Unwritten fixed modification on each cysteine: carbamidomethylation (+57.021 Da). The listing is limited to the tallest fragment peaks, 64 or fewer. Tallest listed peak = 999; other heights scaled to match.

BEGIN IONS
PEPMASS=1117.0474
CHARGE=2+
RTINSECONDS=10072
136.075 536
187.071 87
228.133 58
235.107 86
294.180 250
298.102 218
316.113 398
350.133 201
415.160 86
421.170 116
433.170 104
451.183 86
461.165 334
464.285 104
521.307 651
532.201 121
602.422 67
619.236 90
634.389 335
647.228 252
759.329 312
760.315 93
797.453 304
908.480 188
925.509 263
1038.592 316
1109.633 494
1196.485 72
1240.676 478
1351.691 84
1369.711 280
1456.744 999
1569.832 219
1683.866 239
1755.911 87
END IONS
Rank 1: EGEYANLSEMALQYLGGIFK [0.99]
Precursor error: +1.3 ppm
Explained intensity: 93%
Backbone bonds with an ion: 15 of 19
Measured neutral mass: 2232.080 Da
Fragment annotation:
294.18 → y2+
464.29 → y4+
521.31 → y5+
634.39 → y6+
797.45 → y7+
925.51 → y8+
1038.59 → y9+
1109.63 → y10+
1240.68 → y11+
1369.71 → y12+
1456.74 → y13+
1569.83 → y14+
1683.87 → y15+
187.07 → b2+
316.11 → b3+
908.48 → y8-NH3+
1351.69 → y12-H2O+
298.10 → b3-H2O+
461.17 → b4-H2O+
532.20 → b5-H2O+
647.23 → b6-NH3+
759.33 → b7-H2O+
760.32 → b7-NH3+
228.13 → int NL
235.11 → int YA
350.13 → int GEY
421.17 → int GEYA
136.08 → Imm-Y

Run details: The sample: organism: microbial mat metagenome (Epsilon- and Gammaproteobacteria); material: filamentous microbial biofilm; setting: shallow-water marine gas vent, about 3 m depth; extract: total protein, Laemmli buffer and urea, in-gel trypsin digest; method: label-free nanoLC-MS/MS, C18, Q Exactive HF, data-dependent acquisition. Proteolysis was carried out with trypsin.